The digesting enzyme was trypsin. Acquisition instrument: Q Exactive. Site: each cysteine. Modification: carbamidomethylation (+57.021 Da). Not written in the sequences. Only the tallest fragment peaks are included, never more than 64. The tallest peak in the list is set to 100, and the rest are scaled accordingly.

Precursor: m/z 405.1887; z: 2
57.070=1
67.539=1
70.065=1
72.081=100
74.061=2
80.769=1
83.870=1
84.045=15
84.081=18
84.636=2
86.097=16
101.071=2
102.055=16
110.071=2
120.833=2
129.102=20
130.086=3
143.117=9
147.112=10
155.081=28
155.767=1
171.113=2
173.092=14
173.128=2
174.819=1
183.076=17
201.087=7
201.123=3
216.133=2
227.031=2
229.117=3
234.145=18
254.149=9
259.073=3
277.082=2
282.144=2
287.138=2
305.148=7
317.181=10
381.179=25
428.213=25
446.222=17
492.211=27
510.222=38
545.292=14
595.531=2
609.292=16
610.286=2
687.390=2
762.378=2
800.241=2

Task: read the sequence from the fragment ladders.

The precursor appears at m/z 405.1887 with charge 2+; its neutral mass is 808.363 Da.

y ladder (C-terminus first), start = water + proton (19.018):
y1 147.112: +128.094 = K
y2 234.145: +87.033 = S
y3 381.179: +147.034 = M(+15.99)
y4 510.222: +129.043 = E
y5 609.292: +99.070 = V
Between the last y ion and the whole peptide (MH+): 200.08 = tentatively A + E, order unknown

Sequence with mass gaps: {200.08}VEM(ox)SK.

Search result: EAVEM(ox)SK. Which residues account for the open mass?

200.08: EA, 200.080 by calculation
Whole peptide: calculated 808.364 Da, measured 808.363.

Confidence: 99%
Ion assignments:
  72.081 Imm-V
  84.045 Imm-E-H2O
  84.081 Imm-K-NH3
  102.055 a1
  129.102 y1-H2O
  130.086 y1-NH3
  143.117 int AV-CO
  147.112 y1
  171.113 int AV
  173.092 a2
  183.076 b2-H2O
  201.087 b2
  201.123 int VE-CO
  216.133 y2-H2O
  229.117 int VE
  234.145 y2
  259.073 int EM(ox)-H2O
  277.082 int EM(ox)
  282.144 b3-H2O
  305.148 y5²⁺
  317.181 y3-CH4SO
  381.179 y3
  446.222 y4-CH4SO
  492.211 y4-H2O
  510.222 y4
  545.292 y5-CH4SO
  609.292 y5